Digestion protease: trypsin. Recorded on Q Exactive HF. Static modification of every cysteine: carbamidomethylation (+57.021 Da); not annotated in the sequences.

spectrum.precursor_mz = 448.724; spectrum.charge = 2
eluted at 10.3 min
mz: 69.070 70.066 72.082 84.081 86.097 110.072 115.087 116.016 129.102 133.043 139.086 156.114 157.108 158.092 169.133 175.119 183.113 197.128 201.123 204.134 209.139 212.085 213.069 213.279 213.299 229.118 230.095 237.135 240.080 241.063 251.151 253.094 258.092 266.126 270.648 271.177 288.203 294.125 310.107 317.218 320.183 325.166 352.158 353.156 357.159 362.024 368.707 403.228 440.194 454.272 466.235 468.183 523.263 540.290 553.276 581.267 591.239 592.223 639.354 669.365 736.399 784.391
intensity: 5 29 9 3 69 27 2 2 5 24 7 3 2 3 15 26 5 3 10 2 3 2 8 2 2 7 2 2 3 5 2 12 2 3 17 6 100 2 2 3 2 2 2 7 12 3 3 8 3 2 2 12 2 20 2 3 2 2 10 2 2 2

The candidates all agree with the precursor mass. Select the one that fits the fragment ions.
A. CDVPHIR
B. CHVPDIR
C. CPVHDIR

Candidate C. The counts of b and y ions that match are 4 for A, 5 for B and 11 for C.

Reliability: secure, 99%
Fragment assignments: 70.066 (imm(P)); 72.082 (imm(V)); 86.097 (imm(L/I)); 110.072 (imm(H)); 133.043 (a1); 157.108 (y1-H2O); 158.092 (y1-NH3); 169.133 (internal-PV-CO); 175.119 (y1); 197.128 (internal-PV); 201.123 (internal-DI-CO); 209.139 (internal-VH-CO); 229.118 (internal-DI); 230.095 (a2); 237.135 (internal-VH); 240.080 (b2-H2O); 253.094 (internal-HD); 258.092 (b2); 270.648 (y4 2+); 271.177 (y2-NH3); 288.203 (y2); 320.183 (y5 2+); 352.158 (internal-VHD); 357.159 (b3); 368.707 (y6 2+); 403.228 (y3); 523.263 (y4-NH3); 540.290 (y4); 591.239 (b5-H2O); 639.354 (y5); 736.399 (y6)